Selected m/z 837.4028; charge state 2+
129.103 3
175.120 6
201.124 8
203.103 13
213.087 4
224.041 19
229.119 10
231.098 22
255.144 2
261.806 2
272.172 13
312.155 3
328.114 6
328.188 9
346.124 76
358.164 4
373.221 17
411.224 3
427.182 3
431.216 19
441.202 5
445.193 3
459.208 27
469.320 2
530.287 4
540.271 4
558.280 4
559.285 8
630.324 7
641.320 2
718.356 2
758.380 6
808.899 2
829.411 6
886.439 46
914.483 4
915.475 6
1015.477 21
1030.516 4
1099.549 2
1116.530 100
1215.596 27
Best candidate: TEDLVTEGAQAADTPR 0.99
Modified residues: none
Molecular formula: C68H112N20O29
Theoretical neutral mass: 1672.7904 Da
Mass error: +0.4 ppm
Bonds covered: 13 of 15
From protein: Uncharacterized oxidoreductase YfjR (yfjR, O34969)
Protein positions: 36-51
Residues whose order the peaks leave open: T1-E2, A12-D13
Fragment annotation:
129.103 3 unassigned
175.120 6 y1
201.124 8 internal VT
203.103 13 a2
213.087 4 b2-H2O
224.041 19 unassigned
229.119 10 internal DL
231.098 22 b2
255.144 2 y2-NH3
261.806 2 unassigned
272.172 13 y2
312.155 3 unassigned
328.114 6 b3-H2O
328.188 9 internal DLV
346.124 76 b3
358.164 4 internal EDL
373.221 17 y3
411.224 3 unassigned
427.182 3 unassigned
431.216 19 a4
441.202 5 b4-H2O
445.193 3 unassigned
459.208 27 b4
469.320 2 unassigned
530.287 4 a5
540.271 4 b5-H2O
558.280 4 b5
559.285 8 y5
630.324 7 y6
641.320 2 b6-H2O
718.356 2 unassigned
758.380 6 y7
808.899 2 unassigned
829.411 6 y8
886.439 46 y9
914.483 4 unassigned
915.475 6 unassigned
1015.477 21 y10
1030.516 4 unassigned
1099.549 2 unassigned
1116.530 100 y11
1215.596 27 y12

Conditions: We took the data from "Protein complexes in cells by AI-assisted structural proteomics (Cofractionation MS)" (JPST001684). The origin of the sample is Bacillus subtilis subsp. subtilis str. 168. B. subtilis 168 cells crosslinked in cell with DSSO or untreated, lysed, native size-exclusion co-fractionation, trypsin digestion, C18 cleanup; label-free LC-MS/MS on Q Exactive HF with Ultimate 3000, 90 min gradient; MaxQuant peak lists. The sample: strain: 168. Digestion was done with trypsin.